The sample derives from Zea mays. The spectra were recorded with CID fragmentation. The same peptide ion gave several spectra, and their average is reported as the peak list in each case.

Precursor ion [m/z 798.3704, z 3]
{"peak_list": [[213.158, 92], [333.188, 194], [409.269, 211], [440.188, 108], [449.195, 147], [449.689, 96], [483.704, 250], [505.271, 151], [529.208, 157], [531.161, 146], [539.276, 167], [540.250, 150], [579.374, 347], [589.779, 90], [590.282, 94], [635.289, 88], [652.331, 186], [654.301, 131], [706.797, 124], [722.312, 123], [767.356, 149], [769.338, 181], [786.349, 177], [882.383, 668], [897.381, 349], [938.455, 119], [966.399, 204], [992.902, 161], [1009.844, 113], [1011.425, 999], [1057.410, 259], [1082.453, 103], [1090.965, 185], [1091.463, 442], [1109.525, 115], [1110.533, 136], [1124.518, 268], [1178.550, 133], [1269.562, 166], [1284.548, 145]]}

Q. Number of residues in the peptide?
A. Number of residues: 21.

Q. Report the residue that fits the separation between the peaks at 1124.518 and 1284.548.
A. The spacing of 160.030 matches cysteine (C) with carbamidomethylation, whose residue mass is 160.031.

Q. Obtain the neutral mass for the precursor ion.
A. With 1.00728 as the proton mass, (m/z − 1.00728) × 3 = 2392.089 Da.

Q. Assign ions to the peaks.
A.
mz,ion
333.188,y2 +WK
505.271,y4 +TA
652.331,y5 +F
767.356,y6 +D
882.383,y7 +D
1011.425,y8 +E
1124.518,y9 +I
1284.548,y10 +C[Carbamidomethyl]
706.797,y11^2 +Q
992.902,y17^2
1090.965,y19^2 +PV
213.158,b2 +LV
409.269,b4 +PV
579.374,b6 +GL
1109.525,b11
1269.562,b12 +C[Carbamidomethyl]
635.289,y5-NH3
1082.453,y19-NH3^2
539.276,internal PVGLGD
1091.463,y19^2 13C
1110.533,b11 13C

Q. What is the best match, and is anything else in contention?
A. LVPVGLGDDDQC[Carbamidomethyl]IEDDFTAWK, probability 99%